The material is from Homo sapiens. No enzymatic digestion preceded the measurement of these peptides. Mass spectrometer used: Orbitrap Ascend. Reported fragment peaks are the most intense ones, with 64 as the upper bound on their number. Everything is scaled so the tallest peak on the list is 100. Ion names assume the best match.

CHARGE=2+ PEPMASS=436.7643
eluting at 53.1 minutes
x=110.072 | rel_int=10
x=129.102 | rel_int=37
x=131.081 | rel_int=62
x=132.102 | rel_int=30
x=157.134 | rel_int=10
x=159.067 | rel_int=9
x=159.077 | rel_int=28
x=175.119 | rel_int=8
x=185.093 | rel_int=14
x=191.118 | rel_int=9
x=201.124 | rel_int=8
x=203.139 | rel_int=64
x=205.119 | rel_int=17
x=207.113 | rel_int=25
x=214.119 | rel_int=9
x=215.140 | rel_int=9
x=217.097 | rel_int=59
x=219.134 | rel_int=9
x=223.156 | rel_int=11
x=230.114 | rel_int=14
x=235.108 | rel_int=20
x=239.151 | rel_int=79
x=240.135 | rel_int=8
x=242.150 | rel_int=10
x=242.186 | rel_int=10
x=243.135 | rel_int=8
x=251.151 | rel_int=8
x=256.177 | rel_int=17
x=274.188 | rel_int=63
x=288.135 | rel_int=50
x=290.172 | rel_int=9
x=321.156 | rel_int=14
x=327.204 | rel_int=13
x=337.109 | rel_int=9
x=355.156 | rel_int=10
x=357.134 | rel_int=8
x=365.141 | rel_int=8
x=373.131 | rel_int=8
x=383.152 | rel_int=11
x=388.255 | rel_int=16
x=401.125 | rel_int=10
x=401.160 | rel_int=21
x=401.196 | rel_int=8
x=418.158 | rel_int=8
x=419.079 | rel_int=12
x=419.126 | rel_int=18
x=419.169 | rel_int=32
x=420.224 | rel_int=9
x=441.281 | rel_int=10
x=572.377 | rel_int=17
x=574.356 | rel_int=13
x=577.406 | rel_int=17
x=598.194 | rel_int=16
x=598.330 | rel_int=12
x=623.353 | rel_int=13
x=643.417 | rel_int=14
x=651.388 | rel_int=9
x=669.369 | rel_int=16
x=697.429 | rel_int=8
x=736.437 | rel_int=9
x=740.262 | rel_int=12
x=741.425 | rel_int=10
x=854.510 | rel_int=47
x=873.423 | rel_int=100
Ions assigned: y1 132.10, y3 388.26, y5 572.38, y6 643.42, b2 159.08, b3 230.11, b8 741.43, y2-H2O 242.15, y2-NH3 243.14, y7-NH3 697.43, a2 131.08
Possible peptides:
#1 SAAAALKQL	99%
PTMs: none
Theoretical neutral mass: 871.5127 Da
Error: +1.5 ppm
Explained intensity: 17%
Organism: Homo sapiens
Measured neutral mass: 871.514 Da
Residues the ladder does not order: S1-A2, A5-L6, K7-Q8